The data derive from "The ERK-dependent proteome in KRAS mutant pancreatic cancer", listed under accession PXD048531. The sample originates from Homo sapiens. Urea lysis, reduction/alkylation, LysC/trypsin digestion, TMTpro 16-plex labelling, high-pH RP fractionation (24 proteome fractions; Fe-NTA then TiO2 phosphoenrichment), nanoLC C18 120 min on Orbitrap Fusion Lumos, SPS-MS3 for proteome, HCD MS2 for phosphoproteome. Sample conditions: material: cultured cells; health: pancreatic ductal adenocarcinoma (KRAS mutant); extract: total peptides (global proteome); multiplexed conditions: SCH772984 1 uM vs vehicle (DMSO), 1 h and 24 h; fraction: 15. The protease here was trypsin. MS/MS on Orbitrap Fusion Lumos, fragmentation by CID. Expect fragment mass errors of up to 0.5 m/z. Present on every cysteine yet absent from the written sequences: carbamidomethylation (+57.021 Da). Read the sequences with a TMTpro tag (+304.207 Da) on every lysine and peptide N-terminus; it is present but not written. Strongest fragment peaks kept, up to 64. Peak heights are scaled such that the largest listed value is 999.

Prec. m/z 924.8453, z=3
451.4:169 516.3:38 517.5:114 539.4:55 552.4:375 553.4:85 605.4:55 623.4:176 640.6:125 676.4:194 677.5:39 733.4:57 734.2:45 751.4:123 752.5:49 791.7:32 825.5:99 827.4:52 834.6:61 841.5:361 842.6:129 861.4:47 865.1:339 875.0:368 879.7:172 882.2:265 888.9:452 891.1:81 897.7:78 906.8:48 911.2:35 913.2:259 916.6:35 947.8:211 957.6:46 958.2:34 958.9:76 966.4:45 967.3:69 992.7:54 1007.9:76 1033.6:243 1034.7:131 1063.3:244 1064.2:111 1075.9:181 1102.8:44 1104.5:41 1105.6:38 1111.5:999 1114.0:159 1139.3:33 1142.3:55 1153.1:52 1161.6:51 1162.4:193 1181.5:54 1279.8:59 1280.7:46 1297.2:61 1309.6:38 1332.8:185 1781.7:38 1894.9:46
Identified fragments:
451.4 → y_1 +K
552.4 → y_2 +T
623.4 → y_3 +A
751.4 → y_4 +Q
879.7 → y_5 +Q
992.7 → y_6 +I
841.5 → b_4
1279.8 → b_8
640.6 → b_8^2+
834.6 → b_11^2+ +WDS
891.1 → b_12^2+ +I
947.8 → b_13^2+ +I
1075.9 → b_15^2+ +QQ
1111.5 → b_16^2+ +A
1161.6 → b_17^2+ +T
605.4 → y_3-H2O
957.6 → y_14-H2O^2+
825.5 → b_11-H2O^2+
882.2 → b_12-H2O^2+
553.4 → y_2 13C
752.5 → y_4 13C
842.6 → b_4 13C
1280.7 → b_8 13C
First choice: YM[Oxidation]LLPNQVWDSIIQQATK
Reliability: high
Elemental formula: C114[13C]14H204N26[15N]4O35S | Precursor mass error: -1.3 ppm | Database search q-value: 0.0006 | Protein's organism: Homo sapiens | Order not fixed by the main ion series: Y1-L4, P5-V8, W9-S11